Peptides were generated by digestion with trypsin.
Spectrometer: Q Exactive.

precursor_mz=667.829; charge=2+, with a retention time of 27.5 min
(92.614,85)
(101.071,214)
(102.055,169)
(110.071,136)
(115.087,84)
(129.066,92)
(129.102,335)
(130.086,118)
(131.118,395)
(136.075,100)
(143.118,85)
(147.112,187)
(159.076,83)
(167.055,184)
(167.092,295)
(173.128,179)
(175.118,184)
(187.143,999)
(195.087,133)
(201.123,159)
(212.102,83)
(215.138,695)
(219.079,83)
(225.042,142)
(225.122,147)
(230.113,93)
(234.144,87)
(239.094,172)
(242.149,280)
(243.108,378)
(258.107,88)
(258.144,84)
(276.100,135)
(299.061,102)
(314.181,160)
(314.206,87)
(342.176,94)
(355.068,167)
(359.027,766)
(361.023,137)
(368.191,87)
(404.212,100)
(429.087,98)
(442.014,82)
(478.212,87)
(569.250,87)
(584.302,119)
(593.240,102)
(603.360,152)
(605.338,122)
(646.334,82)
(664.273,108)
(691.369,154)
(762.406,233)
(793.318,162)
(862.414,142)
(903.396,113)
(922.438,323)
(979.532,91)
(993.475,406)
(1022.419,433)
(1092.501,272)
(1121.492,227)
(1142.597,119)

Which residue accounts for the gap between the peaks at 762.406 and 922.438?
It works out to 160.032, which fits cysteine (C) with carbamidomethylation (residue mass 160.031).

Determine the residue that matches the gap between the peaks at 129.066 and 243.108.
It works out to 114.042, which fits asparagine (N) (residue mass 114.043).

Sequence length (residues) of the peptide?
Number of residues: 14.

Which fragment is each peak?
y1 = 175.118; y7 = 691.369; y8 = 762.406; y9 = 922.438; y10 = 993.475; b2 = 129.066; b3 = 243.108; b4 = 342.176; a2 = 101.071; a4 = 314.181

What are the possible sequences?
AGNVAC(+57.02)ATSTGGIR - 0.99

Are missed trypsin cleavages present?
No missed cleavages.

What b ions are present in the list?
b2, b3 and b4.

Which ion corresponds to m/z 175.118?
The peak at m/z 175.118 belongs to y1, i.e. the last residue (R), charge 1+.

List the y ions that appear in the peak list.
y1, y7, y8, y9 and y10.